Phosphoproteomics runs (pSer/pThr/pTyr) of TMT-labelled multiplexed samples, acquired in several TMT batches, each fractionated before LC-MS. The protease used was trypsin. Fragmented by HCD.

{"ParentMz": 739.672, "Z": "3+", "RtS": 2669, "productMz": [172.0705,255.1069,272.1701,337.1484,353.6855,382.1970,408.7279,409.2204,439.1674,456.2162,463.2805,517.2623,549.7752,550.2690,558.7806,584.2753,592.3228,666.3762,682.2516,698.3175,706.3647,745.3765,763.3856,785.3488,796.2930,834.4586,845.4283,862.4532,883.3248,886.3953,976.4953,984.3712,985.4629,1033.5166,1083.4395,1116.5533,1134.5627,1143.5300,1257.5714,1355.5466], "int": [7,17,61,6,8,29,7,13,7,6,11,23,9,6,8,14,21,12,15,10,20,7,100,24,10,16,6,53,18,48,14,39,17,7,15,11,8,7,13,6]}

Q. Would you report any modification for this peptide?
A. Yes. The peptide carries the following: a TMTpro tag on the N-terminus and phosphorylation on S17.

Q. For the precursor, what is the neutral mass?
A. The value is 2215.994 Da, the product of (m/z − 1.00728) and 3.

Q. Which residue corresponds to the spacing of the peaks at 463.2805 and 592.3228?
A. The two peaks differ by 129.0423; this matches glutamate (E), residue mass 129.0426.

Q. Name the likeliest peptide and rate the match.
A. (tmtpro)-GTENGVNGTVTSNGADS(ph)PR
Estimated probability: 0.99
Other possibilities: none close

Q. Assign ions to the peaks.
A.
y2	272.1701
y3	439.1674
y6	682.2516
y7	796.2930
y8	883.3248
y9	984.3712
y10	1083.4395
y13	1355.5466
b2	463.2805
b3	592.3228
b4	706.3647
b5	763.3856
b6	862.4532
b7	976.4953
b8	1033.5166
b9	1134.5627
y4-H3PO4	456.2162
y6-H3PO4	584.2753
y7-H3PO4	698.3175
y8-H3PO4	785.3488
y9-H3PO4	886.3953
y10-H3PO4	985.4629
y12-H3PO4	1143.5300
y13-H3PO4	1257.5714
b5-H2O	745.3765
b6-NH3	845.4283
b9-H2O	1116.5533
a6	834.4586
int NG	172.0705

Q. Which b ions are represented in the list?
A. b2, b3, b4, b5, b6, b7, b8 and b9.

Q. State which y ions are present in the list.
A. y2, y3, y6, y7, y8, y9, y10 and y13.

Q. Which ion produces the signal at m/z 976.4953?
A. What appears at m/z 976.4953 is b7, namely the first 7 residues (GTENGVN), charge 1+.